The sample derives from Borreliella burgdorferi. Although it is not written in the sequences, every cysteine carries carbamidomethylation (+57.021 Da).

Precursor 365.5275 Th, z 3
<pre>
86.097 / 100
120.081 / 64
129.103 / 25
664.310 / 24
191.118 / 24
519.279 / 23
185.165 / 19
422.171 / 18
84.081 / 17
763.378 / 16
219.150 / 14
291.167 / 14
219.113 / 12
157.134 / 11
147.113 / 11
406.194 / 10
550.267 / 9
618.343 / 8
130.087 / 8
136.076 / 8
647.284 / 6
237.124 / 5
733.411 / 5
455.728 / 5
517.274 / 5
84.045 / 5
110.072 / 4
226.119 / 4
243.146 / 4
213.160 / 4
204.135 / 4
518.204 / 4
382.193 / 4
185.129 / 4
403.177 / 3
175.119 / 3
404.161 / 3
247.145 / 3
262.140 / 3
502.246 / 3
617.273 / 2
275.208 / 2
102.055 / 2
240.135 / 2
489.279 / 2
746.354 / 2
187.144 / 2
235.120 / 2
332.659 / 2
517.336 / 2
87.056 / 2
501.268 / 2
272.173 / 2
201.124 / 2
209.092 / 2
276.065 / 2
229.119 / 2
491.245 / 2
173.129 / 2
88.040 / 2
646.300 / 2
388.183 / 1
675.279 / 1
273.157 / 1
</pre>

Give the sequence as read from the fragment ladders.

The neutral mass calculated from the precursor m/z 365.5275 and charge 3+ is 1093.561 Da.

y ions: C-terminus first, starting mass water plus a proton (19.018):
y1 147.113: +128.095 = K
y2 262.140: +115.027 = D
y3 422.171: +160.031 = C(+57.02)
y4 550.267: +128.096 = K
y5 664.310: +114.043 = N
y6 763.378: +99.068 = V
The last y ion falls 331.19 short of MH+, which corresponds to an unassigned stretch

From these steps alone: <gap 331.19>VNKCDK.

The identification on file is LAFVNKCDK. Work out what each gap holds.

331.19 = LAF (calculated 331.190)
Calculated mass 1093.559 Da; observed 1093.561 Da.

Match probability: 99%
Fragment assignments: 86.10: imm. L/I | 120.08: imm. F | 129.10: y1-H2O | 664.31: y5 | 191.12: int AF-CO | 422.17: y3 | 84.08: imm. K-NH3 | 763.38: y6 | 219.15: int FV-CO | 219.11: int AF | 157.13: a2 | 147.11: y1 | 550.27: y4 | 130.09: y1-NH3 | 647.28: y5-NH3 | 455.73: y7²⁺ | 243.15: int NK | 518.20: int NKCD | 382.19: y6²⁺ | 185.13: b2 | 403.18: int NKC | 404.16: y3-H2O | 247.15: int FV | 262.14: y2 | 502.25: int VNKC | 489.28: int FVNK | 746.35: y6-NH3 | 332.66: y5²⁺ | 87.06: imm. N | 276.07: int CD | 491.25: y8²⁺ | 88.04: imm. D | 646.30: y5-H2O